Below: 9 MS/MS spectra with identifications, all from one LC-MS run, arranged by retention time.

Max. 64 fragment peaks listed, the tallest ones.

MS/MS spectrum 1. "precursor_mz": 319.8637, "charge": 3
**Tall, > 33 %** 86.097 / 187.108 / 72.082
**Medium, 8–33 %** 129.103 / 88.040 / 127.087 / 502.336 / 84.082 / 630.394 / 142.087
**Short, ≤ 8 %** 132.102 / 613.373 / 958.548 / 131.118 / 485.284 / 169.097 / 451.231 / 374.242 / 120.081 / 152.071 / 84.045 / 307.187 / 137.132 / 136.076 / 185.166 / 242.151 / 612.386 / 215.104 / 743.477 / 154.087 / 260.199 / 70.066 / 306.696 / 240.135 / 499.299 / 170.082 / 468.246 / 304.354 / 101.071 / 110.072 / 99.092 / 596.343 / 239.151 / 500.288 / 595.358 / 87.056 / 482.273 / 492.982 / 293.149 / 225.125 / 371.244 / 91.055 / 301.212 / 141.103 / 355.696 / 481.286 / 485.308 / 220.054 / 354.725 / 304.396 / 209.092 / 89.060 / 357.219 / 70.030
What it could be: {"DVIQKNKL": "99%"}
Mass error: +3.9 ppm | Matched intensity: 67% | Bond coverage: 6 of 7 | Order not fixed by the main ion series: D1-V2
Peak assignments: y1 at 132.102, y2 at 260.199, y3 at 374.242, y4 at 502.336, y5 at 630.394, y6 at 743.477, b2 at 215.104, y3-NH3 at 357.219, y4-NH3 at 485.308, y5-NH3 at 613.373, y5-NH3++ at 307.187, a1 at 88.040, a2 at 187.108, int. IQ at 242.151, int. KNK at 371.244, int. QKNK at 499.299, V immonium at 72.082, Q-NH3 immonium at 84.045, K-NH3 immonium at 84.082, L/I immonium at 86.097, N immonium at 87.056, Q immonium at 101.071

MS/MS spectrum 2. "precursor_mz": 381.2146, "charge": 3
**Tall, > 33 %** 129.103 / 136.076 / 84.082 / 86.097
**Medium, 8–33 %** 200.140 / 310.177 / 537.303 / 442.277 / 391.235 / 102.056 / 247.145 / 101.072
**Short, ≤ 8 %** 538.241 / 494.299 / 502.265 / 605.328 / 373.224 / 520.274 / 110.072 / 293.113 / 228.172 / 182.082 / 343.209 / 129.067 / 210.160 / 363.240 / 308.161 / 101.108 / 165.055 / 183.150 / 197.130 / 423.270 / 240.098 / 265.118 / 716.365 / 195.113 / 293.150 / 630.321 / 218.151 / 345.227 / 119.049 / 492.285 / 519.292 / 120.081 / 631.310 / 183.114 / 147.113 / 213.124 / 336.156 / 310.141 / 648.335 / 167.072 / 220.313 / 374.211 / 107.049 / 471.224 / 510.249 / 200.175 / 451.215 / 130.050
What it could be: {"KVYEQLAKY": "99%"}
Mass error: +3.6 ppm | Matched intensity: 50% | Bond coverage: 6 of 8 | Order not fixed by the main ion series: K1-V2, L6-A7
Peak assignments: y1 at 182.082, y2 at 310.177, y4 at 494.299, b2 at 228.172, b3 at 391.235, b4 at 520.274, b5 at 648.335, y2-NH3 at 293.150, y5-NH3 at 605.328, b2-H2O at 210.160, b3-H2O at 373.224, b3-NH3 at 374.211, b4-H2O at 502.265, b5-H2O at 630.321, b5-NH3 at 631.310, a1 at 101.108, a2 at 200.175, a3 at 363.240, a4 at 492.285, K-NH3 immonium at 84.082, L/I immonium at 86.097, Q immonium at 101.072, E immonium at 102.056, Y immonium at 136.076

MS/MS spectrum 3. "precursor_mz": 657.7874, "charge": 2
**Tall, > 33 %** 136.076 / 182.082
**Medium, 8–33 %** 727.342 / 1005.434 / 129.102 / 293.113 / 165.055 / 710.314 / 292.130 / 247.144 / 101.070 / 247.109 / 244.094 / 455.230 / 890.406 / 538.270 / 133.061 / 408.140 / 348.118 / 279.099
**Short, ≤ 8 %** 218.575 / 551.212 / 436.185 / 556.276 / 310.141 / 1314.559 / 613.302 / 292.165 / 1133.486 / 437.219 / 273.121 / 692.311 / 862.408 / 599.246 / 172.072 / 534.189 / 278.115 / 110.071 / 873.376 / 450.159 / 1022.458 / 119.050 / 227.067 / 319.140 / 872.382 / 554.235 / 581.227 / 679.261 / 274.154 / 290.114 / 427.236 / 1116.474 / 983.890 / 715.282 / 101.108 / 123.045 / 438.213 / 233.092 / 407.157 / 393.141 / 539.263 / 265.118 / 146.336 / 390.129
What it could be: {"KYYTGNYDQY": "99%"}
Mass error: +2.9 ppm | Matched intensity: 75% | Bond coverage: 8 of 9 | Order not fixed by the main ion series: K1-Y2
Peak assignments: y1 at 182.082, y2 at 310.141, b2 at 292.165, b3 at 455.230, b4 at 556.276, b5 at 613.302, b6 at 727.342, b7 at 890.406, b8 at 1005.434, b9 at 1133.486, y2-H2O at 292.130, y2-NH3 at 293.113, y3-H2O at 407.157, y3-NH3 at 408.140, b2-H2O at 274.154, b3-H2O at 437.219, b4-H2O at 538.270, b6-NH3 at 710.314, b7-H2O at 872.382, b7-NH3 at 873.376, b9-NH3 at 1116.474, a1 at 101.108, a3 at 427.236, a7 at 862.408, prec at 1314.559, int. GN at 172.072, int. DQ at 244.094, int. YT-H2O at 247.109, int. YT at 265.118, int. TGN at 273.121, int. NY at 278.115, int. YD at 279.099, int. NYD at 393.141, int. YTGN at 436.185, int. GNYD at 450.159, Q immonium at 101.070, Y immonium at 136.076

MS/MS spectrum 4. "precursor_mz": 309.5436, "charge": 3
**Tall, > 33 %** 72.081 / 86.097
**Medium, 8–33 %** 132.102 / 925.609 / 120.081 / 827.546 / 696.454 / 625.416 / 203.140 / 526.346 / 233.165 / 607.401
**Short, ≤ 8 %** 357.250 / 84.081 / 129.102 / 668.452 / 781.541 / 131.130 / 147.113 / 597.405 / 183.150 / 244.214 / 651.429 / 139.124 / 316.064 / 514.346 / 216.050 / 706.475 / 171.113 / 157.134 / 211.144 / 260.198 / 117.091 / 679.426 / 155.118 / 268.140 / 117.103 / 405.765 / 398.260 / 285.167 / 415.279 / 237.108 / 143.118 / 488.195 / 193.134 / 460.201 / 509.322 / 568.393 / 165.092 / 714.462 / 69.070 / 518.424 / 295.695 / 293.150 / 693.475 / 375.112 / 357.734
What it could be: {"VQRLKVAL": "95%"}
Mass error: +1.8 ppm | Matched intensity: 60% | Bond coverage: 4 of 7 | Order not fixed by the main ion series: Q2-K5
Peak assignments: y1 at 132.102, y2 at 203.140, y7 at 827.546, b5 at 625.416, b7++ at 398.260, y7-NH3++ at 405.765, b5-H2O at 607.401, b6-H2O at 706.475, int. VA-CO at 143.118, int. VA at 171.113, int. QR at 285.167, int. QRLK at 526.346, V immonium at 72.081, K-NH3 immonium at 84.081, L/I immonium at 86.097

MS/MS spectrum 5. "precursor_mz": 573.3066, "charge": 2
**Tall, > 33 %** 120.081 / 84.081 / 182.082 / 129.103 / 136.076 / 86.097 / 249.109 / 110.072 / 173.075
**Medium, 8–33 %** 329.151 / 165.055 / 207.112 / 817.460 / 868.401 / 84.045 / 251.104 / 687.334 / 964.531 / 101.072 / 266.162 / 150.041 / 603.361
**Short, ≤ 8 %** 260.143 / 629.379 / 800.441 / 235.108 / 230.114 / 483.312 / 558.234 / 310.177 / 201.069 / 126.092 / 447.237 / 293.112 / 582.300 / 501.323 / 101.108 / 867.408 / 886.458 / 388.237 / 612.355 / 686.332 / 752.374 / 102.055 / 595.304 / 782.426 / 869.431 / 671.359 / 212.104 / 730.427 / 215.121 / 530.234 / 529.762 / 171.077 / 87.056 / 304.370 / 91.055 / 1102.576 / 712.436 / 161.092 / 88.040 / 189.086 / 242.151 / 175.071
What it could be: {"KMKIQTSFY": "99%"}
Mass error: +3.1 ppm | Matched intensity: 59% | Bond coverage: 7 of 8 | Order not fixed by the main ion series: K1-M2
Peak assignments: y1 at 182.082, y2 at 329.151, y7 at 886.458, b2 at 260.143, b3 at 388.237, b4 at 501.323, b5 at 629.379, b6 at 730.427, b7 at 817.460, b8 at 964.531, b4-H2O at 483.312, b5-NH3 at 612.355, b7-NH3 at 800.441, a1 at 101.108, int. TS-CO at 161.092, int. TS-H2O at 171.077, int. TS at 189.086, int. SF-CO at 207.112, int. QT-H2O at 212.104, int. QT at 230.114, int. SF at 235.108, int. IQ at 242.151, Q-NH3 immonium at 84.045, K-NH3 immonium at 84.081, L/I immonium at 86.097, Q immonium at 101.072, F immonium at 120.081, Y immonium at 136.076

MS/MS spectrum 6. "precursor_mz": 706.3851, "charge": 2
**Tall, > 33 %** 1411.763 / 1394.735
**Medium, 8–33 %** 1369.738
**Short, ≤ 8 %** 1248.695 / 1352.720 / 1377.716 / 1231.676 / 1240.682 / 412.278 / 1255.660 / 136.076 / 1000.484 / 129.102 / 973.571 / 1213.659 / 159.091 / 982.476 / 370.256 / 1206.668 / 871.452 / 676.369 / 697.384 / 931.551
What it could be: {"RVRELYRAWY": "90%"}
Mass error: +2.5 ppm | Matched intensity: 55% | Bond coverage: 4 of 9 | Order not fixed by the main ion series: V2-R3, L5-R7, A8-Y10
Peak assignments: y6 at 871.452, y7 at 1000.484, y9 at 1255.660, b3 at 412.278, b7 at 973.571, y7-H2O at 982.476, b9-NH3 at 1213.659, prec-H2O++ at 697.384, prec at 1411.763, Y immonium at 136.076, W immonium at 159.091

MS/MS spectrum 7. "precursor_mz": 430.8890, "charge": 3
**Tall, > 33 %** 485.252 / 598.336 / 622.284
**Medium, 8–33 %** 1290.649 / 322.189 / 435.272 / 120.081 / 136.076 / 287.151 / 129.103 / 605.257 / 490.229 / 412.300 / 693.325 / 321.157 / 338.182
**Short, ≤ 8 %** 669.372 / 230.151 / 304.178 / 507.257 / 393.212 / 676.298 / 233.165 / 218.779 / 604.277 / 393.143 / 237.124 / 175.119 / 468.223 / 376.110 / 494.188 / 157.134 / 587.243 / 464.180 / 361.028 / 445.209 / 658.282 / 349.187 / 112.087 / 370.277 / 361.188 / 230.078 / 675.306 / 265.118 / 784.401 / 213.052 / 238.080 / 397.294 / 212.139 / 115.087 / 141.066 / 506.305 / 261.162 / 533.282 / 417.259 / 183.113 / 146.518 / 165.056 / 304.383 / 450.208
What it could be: {"KTYNDALFRY": "99%"}
Mass error: +3.7 ppm | Matched intensity: 77% | Bond coverage: 7 of 9 | Order not fixed by the main ion series: K1-T2, R9-Y10
Peak assignments: y2 at 338.182, y3 at 485.252, y4 at 598.336, y5 at 669.372, y6 at 784.401, b2 at 230.151, b3 at 393.212, b4 at 507.257, b5 at 622.284, b6 at 693.325, y2-NH3 at 321.157, y3-NH3 at 468.223, b2-H2O at 212.139, b4-NH3 at 490.229, b5-H2O at 604.277, b5-NH3 at 605.257, b6-H2O at 675.306, b6-NH3 at 676.298, prec at 1290.649, int. ND at 230.078, int. LF-CO at 233.165, int. TY-CO at 237.124, int. LF at 261.162, int. TY at 265.118, int. FR at 304.178, int. YND at 393.143, int. LFR at 417.259, int. YNDA at 464.180, int. TYND at 494.188, R-NH3 immonium at 112.087, F immonium at 120.081, Y immonium at 136.076

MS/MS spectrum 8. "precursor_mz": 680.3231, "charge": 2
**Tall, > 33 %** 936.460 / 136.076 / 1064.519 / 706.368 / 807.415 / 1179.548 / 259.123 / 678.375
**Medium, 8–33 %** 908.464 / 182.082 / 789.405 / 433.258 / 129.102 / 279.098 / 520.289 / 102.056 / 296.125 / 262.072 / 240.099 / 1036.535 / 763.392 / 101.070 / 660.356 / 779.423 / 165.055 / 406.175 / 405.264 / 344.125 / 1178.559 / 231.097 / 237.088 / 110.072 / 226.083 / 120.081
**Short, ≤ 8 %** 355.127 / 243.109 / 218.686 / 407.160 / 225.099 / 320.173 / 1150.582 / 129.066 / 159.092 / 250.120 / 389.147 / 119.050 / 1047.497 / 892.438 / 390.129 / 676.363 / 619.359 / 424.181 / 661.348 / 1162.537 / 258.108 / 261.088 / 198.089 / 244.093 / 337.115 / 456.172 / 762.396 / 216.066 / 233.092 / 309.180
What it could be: {"RYISWTEQNY": "99%"}
Mass error: +4.5 ppm | Matched intensity: 69% | Bond coverage: 8 of 9 | Order not fixed by the main ion series: R1-Y2
Peak assignments: y1 at 182.082, y2 at 296.125, y3 at 424.181, b2 at 320.173, b3 at 433.258, b4 at 520.289, b5 at 706.368, b6 at 807.415, b7 at 936.460, b8 at 1064.519, b9 at 1178.559, y2-NH3 at 279.098, y3-H2O at 406.175, y3-NH3 at 407.160, b6-H2O at 789.405, b8-NH3 at 1047.497, a3 at 405.264, a5 at 678.375, a6 at 779.423, a7 at 908.464, int. TE at 231.097, int. EQ-H2O at 240.099, int. QN at 243.109, int. EQ at 258.108, Q immonium at 101.070, E immonium at 102.056, Y immonium at 136.076, W immonium at 159.092

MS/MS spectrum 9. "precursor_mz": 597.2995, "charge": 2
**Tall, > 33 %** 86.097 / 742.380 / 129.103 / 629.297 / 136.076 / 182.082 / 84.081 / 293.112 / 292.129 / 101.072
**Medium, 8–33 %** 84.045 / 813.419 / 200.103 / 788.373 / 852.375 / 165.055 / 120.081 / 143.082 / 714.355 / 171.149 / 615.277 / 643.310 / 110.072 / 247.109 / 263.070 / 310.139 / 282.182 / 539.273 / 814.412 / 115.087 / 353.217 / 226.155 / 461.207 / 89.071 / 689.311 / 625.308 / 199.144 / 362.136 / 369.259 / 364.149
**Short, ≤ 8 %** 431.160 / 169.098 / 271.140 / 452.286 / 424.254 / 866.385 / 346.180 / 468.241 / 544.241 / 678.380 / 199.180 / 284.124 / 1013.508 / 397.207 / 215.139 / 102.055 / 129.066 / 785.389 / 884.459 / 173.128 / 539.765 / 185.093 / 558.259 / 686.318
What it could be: {"VVM(+15.99)DPALAAQY": "99%"}
Mass error: +3.9 ppm | Matched intensity: 63% | Bond coverage: 9 of 10 | Order not fixed by the main ion series: none
Peak assignments: y1 at 182.082, y2 at 310.139, b2 at 199.144, b3 at 346.180, b4 at 461.207, b5 at 558.259, b6 at 629.297, b7 at 742.380, b8 at 813.419, b9 at 884.459, y2-H2O at 292.129, y2-NH3 at 293.112, y3-NH3 at 364.149, b3-CH4SO at 282.182, b4-CH4SO at 397.207, b7-CH4SO at 678.380, a2 at 171.149, int. AA-CO at 115.087, int. AA at 143.082, int. PA at 169.098, int. AQ at 200.103, int. M(+15.99)D at 263.070, int. AAQ at 271.140, int. DPA at 284.124, int. PALA at 353.217, int. VM(+15.99)D at 362.136, int. PALAA at 424.254, int. M(+15.99)DPA at 431.160, Q-NH3 immonium at 84.045, L/I immonium at 86.097, Q immonium at 101.072, Y immonium at 136.076

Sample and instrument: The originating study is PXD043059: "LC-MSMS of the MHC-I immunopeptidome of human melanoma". Origin (species): Homo sapiens. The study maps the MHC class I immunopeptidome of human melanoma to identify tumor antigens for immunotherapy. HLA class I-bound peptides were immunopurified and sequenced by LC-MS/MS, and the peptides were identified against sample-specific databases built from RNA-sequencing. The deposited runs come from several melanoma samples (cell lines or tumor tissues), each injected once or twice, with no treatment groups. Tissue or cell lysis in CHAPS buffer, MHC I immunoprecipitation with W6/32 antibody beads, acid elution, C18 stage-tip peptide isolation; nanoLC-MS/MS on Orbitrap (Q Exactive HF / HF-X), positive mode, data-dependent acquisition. Conditions of this sample: extract: MHC class I immunoprecipitated peptides. There was no protease digestion in this experiment.